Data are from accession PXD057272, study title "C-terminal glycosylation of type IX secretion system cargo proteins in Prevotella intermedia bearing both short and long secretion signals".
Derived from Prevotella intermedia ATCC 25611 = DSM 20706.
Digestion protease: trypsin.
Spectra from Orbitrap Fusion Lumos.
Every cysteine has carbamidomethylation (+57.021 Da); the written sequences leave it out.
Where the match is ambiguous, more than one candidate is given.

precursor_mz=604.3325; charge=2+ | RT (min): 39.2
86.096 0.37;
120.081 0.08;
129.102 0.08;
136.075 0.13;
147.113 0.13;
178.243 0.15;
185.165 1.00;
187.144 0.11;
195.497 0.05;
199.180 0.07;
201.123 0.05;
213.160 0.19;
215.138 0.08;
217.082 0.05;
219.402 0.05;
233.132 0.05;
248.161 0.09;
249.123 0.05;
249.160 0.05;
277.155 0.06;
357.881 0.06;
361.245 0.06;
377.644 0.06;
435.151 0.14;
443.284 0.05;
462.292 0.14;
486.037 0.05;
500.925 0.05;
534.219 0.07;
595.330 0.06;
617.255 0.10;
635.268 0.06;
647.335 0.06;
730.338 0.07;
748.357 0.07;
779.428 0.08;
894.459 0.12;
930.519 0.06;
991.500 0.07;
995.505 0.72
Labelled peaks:
147.113 → y1
248.161 → y2
361.245 → y3
462.292 → y4
779.428 → y6
894.459 → y7
995.505 → y8
213.160 → b2
129.102 → y1-18
185.165 → a2
595.330 → precursor-18(2+)
187.144 → int IT-28
201.123 → int VT
215.138 → int IT
217.082 → int TD
435.151 → int TDW[Dioxidation]
534.219 → int TDW[Dioxidation]V
86.096 → imm(L/I)
Assignment: VITDW[Dioxidation]VTITK, 0.90
Modified residues: dioxidation on W5 | Molecular formula: C55H90N12O18 | Calculated monoisotopic mass: 1206.6496 Da | Error: +0.7 ppm | Matched intensity: 70% | Bond coverage: 7 of 9 | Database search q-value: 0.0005 | Order not fixed by the main ion series: V1-I2, W5-V6